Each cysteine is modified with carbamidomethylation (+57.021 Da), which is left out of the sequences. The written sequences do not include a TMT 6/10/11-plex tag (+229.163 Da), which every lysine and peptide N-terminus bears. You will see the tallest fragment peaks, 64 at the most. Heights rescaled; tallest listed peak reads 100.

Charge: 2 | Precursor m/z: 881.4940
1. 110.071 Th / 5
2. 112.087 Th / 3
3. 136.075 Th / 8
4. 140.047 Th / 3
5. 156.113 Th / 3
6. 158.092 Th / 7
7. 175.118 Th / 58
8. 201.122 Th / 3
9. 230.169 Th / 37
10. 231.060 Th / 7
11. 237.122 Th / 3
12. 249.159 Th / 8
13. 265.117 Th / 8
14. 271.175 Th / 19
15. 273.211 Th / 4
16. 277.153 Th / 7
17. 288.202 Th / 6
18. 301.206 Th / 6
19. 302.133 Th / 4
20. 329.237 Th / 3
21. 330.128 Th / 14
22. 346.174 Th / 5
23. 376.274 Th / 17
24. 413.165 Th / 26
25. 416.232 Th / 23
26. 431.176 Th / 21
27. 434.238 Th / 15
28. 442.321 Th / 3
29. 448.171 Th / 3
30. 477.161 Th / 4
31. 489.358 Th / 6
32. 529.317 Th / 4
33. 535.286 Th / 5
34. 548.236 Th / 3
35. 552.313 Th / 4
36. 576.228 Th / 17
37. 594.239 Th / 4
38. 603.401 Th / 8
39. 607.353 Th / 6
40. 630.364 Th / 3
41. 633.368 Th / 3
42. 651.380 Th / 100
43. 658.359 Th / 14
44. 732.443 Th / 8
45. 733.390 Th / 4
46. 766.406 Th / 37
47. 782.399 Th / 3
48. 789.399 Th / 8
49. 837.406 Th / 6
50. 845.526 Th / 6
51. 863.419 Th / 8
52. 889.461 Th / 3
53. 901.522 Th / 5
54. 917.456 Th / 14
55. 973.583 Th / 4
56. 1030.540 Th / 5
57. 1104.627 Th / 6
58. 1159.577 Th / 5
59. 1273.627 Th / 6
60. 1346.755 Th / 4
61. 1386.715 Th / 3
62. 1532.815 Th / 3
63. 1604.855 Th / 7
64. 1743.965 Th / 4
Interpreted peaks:
230.169 whole tag
273.211 a1
301.206 b1
376.274 y1
416.232 b2
489.358 y2
529.317 b3
603.401 y3
630.364 a4
658.359 b4
732.443 y4
789.399 b5
845.526 y5
889.461 a6
917.456 b6
973.583 y6
1030.540 b7
1104.627 y7
1159.577 b8
1273.627 b9
1346.755 y9
1386.715 b10
Matches:
  ADLEMQIENLK - 0.99
Elemental formula: C71[13C]8H134N16[15N]2O24S
Monoisotopic mass: 1760.9748 Da
Bonds covered: 10 of 10
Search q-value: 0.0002
Protein: Keratin, type I cytoskeletal 17 (KRT17, Q04695)
Position in protein: 202-212
Protein's organism: Homo sapiens
Residues the ladder does not order: none

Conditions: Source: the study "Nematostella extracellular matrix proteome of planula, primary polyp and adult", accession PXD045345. The biological material was derived from Nematostella vectensis. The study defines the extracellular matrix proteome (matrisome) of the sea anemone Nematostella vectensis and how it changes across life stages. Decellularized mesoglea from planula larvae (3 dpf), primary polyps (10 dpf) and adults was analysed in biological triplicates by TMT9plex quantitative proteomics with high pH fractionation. Conditions of this sample: material: decellularized mesoglea (extracellular matrix). Protease used: trypsin. Run on Q Exactive.